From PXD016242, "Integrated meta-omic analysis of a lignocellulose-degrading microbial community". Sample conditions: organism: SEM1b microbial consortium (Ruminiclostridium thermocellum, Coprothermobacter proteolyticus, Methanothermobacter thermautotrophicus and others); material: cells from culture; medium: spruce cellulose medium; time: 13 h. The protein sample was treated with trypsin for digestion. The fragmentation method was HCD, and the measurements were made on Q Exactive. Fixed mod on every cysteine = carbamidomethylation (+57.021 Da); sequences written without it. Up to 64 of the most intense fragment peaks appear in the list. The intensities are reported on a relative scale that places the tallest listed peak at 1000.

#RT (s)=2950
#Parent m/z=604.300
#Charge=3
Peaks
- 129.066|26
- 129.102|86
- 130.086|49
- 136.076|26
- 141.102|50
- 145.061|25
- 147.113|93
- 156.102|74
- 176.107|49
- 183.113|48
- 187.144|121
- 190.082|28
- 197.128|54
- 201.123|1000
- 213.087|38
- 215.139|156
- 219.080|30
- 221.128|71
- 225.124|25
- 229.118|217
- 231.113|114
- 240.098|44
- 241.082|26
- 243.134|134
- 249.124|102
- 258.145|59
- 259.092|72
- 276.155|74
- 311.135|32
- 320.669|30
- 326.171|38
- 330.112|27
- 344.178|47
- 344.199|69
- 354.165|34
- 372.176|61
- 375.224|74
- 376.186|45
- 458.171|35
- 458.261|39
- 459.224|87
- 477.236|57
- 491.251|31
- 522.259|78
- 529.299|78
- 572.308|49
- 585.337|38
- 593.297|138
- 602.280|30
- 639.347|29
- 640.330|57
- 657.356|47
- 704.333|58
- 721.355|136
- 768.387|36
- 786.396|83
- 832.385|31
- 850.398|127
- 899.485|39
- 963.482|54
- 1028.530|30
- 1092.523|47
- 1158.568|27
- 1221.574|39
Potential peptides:
1. DIFTLEELEQAM(+15.99)VEK, 0.99
Modified residues: oxidation on M12
Monoisotopic mass: 1809.8706 Da
Explained intensity: 82%
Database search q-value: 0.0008
Source protein: Ketoisovalerate oxidoreductase subunit VorA (VOR) (2-oxoisovalerate oxidoreductase alpha chain) (2-oxoisovalerateferredoxin reductase subunit alpha) (COPRO5265_0787, B5Y8N7)
Protein positions: 141-155
Organism: Coprothermobacter proteolyticus
Observed mass: 1809.878 Da
Peak identities:
mz,ion
129.102,y1-H2O
130.086,y1-NH3
147.113,y1
187.144,int TL-CO
197.128,int TL-H2O
201.123,a2
215.139,int TL
219.080,int AM(+15.99)
221.128,int FT-CO
225.124,int LE-H2O
229.118,b2
231.113,int FT-H2O
241.082,int EE-H2O
243.134,int LE
249.124,int FT
258.145,y2-H2O
259.092,int EE
276.155,y2
354.165,int LEE-H2O
372.176,int LEE
375.224,y3
376.186,b3
458.261,y4-CH4SO
459.224,b4-H2O
477.236,b4
491.251,int FTLE
522.259,y4
529.299,y5-CH4SO
572.308,b5-H2O
593.297,y5
602.280,y10-H2O 2+
657.356,y6-CH4SO
704.333,y6-NH3
721.355,y6
786.396,y7-CH4SO
832.385,y7-H2O
850.398,y7
899.485,y8-CH4SO
963.482,y8
1028.530,y9-CH4SO
1092.523,y9
1221.574,y10